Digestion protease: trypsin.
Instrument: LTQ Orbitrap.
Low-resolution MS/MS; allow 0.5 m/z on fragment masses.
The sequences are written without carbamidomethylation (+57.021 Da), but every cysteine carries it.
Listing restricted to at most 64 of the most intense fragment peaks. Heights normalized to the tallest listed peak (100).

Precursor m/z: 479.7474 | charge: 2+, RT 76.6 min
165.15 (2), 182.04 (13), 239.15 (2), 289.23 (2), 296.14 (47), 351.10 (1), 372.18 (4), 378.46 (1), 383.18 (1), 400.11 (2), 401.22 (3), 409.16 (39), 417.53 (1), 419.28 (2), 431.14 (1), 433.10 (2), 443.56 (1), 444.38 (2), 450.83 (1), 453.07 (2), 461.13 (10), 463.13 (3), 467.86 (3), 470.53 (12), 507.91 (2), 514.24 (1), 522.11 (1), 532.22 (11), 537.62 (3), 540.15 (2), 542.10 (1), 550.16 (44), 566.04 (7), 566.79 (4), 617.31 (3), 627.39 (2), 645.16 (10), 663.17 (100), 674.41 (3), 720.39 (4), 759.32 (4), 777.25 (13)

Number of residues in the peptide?
Residues: 9.

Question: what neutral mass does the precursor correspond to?
957.480 Da, where the mass equals 2 times (m/z − 1.00728).

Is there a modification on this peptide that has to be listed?
No modification to report.

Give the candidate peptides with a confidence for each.
1) YLSSVIGGY - 0.99

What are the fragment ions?
  182.04 y1+
  296.14 y3+
  409.16 y4+
  550.16 b5+
  663.17 b6+
  720.39 b7+
  777.25 b8+
  433.10 b4-H2O+
  532.22 b5-H2O+
  645.16 b6-H2O+
  759.32 b8-H2O+
  470.53 p-H2O++

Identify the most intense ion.
The peak at m/z 663.17 is b6+: the first 6 residues (YLSSVI), charge 1+.

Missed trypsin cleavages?
It has none.

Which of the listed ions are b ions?
b5, b6, b7 and b8.